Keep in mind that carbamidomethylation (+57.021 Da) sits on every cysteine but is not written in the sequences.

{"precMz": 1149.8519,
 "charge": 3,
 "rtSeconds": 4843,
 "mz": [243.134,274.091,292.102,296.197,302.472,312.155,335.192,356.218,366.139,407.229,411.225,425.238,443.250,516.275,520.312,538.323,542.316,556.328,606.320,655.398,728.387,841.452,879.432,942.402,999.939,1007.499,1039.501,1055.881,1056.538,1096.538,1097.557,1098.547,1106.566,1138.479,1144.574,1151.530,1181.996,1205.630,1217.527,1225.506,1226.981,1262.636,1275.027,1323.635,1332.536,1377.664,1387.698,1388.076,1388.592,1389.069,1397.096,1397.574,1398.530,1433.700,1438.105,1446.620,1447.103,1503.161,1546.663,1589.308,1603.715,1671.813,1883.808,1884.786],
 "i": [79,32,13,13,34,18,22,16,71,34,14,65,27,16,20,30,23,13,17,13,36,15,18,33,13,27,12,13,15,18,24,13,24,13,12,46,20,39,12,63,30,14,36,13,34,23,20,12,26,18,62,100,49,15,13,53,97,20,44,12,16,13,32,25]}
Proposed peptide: ELISLVEDVSSNYDGCCEGDVVQCIRDTSK
Certainty: 99%
Also possible: none close
PTMs: only the fixed ones; Intensity explained: 48%; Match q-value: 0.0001; From protein: Afamin (AFM, P43652); Species: Homo sapiens; Order taken from the database: E1-L2, N12-Y13, G15-E18, G19-D20, C24-I25, R26-D27, T28-K30
Matched peaks:
243.134 → b2
335.192 → y3
356.218 → b3
425.238 → b4-H2O
443.250 → b4
538.323 → b5-H2O
556.328 → b5
606.320 → y5
655.398 → b6
879.432 → y7
942.402 → y16++
999.939 → y17++
1007.499 → y8
1106.566 → y9
1138.479 → y19++
1181.996 → y20++
1205.630 → y10
1225.506 → y21++
1275.027 → y22++
1332.536 → y23++
1377.664 → y12
1388.076 → y24-H2O++
1397.096 → y24++
1438.105 → y25-NH3++
1446.620 → y25++
1503.161 → y26++
1546.663 → y27++
1883.808 → y16

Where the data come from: Sampled organism(s): Homo sapiens. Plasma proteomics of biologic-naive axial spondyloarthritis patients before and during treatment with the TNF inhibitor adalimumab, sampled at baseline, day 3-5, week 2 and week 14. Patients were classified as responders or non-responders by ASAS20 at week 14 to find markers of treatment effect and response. Sample conditions: material: depleted plasma; time: baseline; treatment: none (pre-treatment); clinical group: axial spondyloarthritis, non-responder. Cleaved with trypsin. Measured on Q Exactive HF.